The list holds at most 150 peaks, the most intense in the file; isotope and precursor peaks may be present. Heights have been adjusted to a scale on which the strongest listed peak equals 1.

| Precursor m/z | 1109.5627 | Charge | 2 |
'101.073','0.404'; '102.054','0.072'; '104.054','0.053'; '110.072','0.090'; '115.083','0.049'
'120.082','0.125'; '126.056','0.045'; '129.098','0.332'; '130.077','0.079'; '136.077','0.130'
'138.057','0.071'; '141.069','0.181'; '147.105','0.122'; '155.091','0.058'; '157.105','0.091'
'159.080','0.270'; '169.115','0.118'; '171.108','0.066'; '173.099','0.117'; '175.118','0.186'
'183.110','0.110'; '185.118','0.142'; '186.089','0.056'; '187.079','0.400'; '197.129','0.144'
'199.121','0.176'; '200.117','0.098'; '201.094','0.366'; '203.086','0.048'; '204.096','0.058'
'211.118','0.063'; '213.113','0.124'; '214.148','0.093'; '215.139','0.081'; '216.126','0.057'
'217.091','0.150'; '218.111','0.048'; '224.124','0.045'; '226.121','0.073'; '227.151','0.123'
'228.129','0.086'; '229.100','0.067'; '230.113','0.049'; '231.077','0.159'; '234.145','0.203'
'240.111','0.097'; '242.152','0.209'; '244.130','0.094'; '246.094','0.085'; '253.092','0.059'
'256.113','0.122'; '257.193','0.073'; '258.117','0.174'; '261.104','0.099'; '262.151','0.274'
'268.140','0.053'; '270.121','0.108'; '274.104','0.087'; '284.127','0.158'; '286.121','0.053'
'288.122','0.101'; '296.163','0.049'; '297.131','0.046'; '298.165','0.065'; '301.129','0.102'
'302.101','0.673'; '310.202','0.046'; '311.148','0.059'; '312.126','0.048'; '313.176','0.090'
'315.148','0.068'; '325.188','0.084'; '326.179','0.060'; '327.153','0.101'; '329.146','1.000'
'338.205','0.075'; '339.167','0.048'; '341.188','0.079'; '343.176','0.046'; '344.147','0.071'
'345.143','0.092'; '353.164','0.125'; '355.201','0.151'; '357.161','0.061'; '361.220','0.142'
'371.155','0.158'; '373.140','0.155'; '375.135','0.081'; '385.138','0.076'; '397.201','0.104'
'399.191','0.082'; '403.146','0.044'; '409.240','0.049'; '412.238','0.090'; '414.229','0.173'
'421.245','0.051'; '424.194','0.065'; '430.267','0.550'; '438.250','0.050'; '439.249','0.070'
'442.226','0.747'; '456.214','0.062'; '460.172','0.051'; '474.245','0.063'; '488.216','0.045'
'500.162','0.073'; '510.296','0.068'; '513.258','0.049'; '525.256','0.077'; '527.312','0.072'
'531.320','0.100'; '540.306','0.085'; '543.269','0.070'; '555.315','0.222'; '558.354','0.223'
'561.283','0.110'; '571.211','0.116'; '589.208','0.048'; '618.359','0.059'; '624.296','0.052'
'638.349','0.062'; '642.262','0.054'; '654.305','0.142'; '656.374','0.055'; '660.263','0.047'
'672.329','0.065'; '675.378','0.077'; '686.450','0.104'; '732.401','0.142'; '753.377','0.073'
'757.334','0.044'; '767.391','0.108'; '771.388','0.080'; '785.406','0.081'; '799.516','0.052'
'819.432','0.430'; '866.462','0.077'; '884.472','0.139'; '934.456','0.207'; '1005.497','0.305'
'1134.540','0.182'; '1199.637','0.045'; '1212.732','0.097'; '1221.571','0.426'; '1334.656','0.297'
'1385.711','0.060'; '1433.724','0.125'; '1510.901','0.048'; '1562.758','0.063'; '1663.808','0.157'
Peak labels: 175.12 is y1 +R | 262.15 is y2 +S | 361.22 is y3 +V | 531.32 is y5 +GL | 618.36 is y6 +S | 675.38 is y7 +G | 732.40 is y8 +G | 819.43 is y9 +S | 934.46 is y10 +D | 1005.50 is y11 +A | 1134.54 is y12 +E | 1221.57 is y13 +S | 1334.66 is y14 +L | 1433.72 is y15 +V | 1562.76 is y16 +E | 1663.81 is y17 +T | 329.15 is b3 +AEQ | 442.23 is b4 +L | 555.32 is b5 +I | 785.41 is b7 +TE | 884.47 is b8 +V | 638.35 is b6-18 | 767.39 is b7-18 | 866.46 is b8-18 | 274.10 is ADS internal | 403.15 is SEAD internal | 102.05 is imm. E
Peptide: AEQLITEVLSEADSGGSGLVSR
Confidence: 99%
PTMs: none
Calculated mass: 2217.1125 Da
Error: -0.7 ppm
Explained intensity: 31%
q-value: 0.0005
Observed mass: 2217.111 Da
Residues whose order the peaks leave open: A1-Q3, G18-L19

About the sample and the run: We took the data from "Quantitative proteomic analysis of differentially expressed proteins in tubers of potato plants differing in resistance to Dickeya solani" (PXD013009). Sample: Solanum tuberosum. Sample details: material: tuber tissue. Digestion enzyme: trypsin. The measurements were made on Q Exactive.